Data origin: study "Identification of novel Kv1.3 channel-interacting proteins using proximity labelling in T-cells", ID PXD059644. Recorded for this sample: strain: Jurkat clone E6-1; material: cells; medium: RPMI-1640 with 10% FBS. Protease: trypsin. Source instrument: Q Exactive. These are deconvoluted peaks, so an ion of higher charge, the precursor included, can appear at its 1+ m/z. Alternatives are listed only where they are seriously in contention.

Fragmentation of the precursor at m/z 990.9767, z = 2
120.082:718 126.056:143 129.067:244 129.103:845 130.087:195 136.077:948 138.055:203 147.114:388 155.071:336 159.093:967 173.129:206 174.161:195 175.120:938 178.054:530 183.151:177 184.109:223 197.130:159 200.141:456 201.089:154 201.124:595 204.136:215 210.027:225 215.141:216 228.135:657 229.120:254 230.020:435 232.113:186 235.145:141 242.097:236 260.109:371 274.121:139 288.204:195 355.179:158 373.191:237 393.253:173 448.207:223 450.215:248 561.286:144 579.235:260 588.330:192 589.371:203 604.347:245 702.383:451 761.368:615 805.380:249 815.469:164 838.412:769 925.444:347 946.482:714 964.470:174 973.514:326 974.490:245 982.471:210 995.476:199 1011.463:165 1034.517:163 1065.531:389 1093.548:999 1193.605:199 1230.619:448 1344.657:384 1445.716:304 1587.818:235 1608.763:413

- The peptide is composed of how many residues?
  Number of residues: 15.

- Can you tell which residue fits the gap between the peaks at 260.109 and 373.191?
  It works out to 113.082, which fits leucine or isoleucine (L/I) (residue mass 113.084).

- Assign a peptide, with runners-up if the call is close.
  QMLYTNHFTQEQWVR
Match probability: 99%

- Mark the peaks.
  {"Imm-F": 120.08, "Imm-Y": 136.08, "Imm-W": 159.09, "y1": 175.12, "a2": 232.11, "b2-H2O": 242.10, "b2": 260.11, "b3-H2O": 355.18, "b3": 373.19, "y4": 588.33, "y7": 946.48, "prec-NH3++": 982.47, "y8": 1093.55, "y9": 1230.62, "y10": 1344.66, "y11": 1445.72, "y12": 1608.76}

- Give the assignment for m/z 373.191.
  m/z: 373.191 | Ion: b3 | Description: the first 3 residues (QML), charge 1+

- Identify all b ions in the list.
  b2 and b3.

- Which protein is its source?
  Rho GTPase-activating protein 27 (ARHGAP27, Q6ZUM4), residues 405 to 419.